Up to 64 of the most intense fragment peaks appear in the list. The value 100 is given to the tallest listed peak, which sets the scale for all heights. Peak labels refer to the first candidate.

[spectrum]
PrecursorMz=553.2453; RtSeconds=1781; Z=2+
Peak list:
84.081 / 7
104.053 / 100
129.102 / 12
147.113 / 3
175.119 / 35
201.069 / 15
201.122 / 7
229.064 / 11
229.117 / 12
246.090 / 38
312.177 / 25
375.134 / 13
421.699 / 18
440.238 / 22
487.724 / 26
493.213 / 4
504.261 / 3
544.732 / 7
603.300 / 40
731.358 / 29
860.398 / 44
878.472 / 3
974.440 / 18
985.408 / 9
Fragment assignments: 104.053 -> immonium M | 175.119 -> y1 | 229.064 -> b2-NH3 | 246.090 -> b2 | 312.177 -> y2 | 375.134 -> b3 | 421.699 -> y6-H2O^2+ | 440.238 -> y3 | 487.724 -> y7^2+ | 544.732 -> precursor-NH3^2+ | 603.300 -> y4 | 731.358 -> y5 | 860.398 -> y6 | 974.440 -> y7
Putative peptide: MNEQYQHR, very strong, 99%
Modified residues: none | Formula: C45H68N16O15S | Mass error: -0.9 ppm | Intensity explained: 85% | Bond coverage: 7 of 7 | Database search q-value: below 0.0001 | From protein: Ribosomal RNA small subunit methyltransferase A (rsmA, Q88QT6) | Measured neutral mass: 1104.476 Da

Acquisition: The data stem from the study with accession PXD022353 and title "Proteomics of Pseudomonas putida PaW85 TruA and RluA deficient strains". Organism of origin: Pseudomonas putida KT2440. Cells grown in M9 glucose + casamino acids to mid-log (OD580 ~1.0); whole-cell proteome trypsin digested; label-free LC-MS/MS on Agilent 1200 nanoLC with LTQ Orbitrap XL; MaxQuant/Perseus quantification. Recorded for this sample: strain: PaW85 (KT2440 isogenic); material: whole cells; genotype: rluA deletion; medium: M9 glucose + casamino acids; time: mid-log phase. The digest was prepared with trypsin. MS/MS acquired on LTQ Orbitrap XL.